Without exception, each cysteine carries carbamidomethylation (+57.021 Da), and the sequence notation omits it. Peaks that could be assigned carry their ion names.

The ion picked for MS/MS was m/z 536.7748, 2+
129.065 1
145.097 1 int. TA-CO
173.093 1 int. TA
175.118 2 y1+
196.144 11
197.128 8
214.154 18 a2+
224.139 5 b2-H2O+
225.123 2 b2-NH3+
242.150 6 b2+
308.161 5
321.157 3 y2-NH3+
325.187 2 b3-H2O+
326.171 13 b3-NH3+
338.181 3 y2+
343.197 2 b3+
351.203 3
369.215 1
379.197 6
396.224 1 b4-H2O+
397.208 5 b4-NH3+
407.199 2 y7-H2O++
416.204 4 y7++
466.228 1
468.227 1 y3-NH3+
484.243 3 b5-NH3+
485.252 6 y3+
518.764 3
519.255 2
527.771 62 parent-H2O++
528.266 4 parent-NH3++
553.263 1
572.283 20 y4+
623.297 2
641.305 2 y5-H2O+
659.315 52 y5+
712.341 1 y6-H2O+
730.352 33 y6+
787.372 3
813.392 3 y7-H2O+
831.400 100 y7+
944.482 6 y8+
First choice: QITASSFYR, 99%
Mods: none; Molecular formula: C48H73N13O15; Calculated mass: 1071.5349 Da; Order not fixed by the main ion series: none

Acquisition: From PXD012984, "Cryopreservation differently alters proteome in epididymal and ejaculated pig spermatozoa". Sampled organism(s): Sus scrofa domesticus. Experimental condition: material: spermatozoa. The proteins underwent trypsin digestion. The instrument in this experiment was TripleTOF 5600.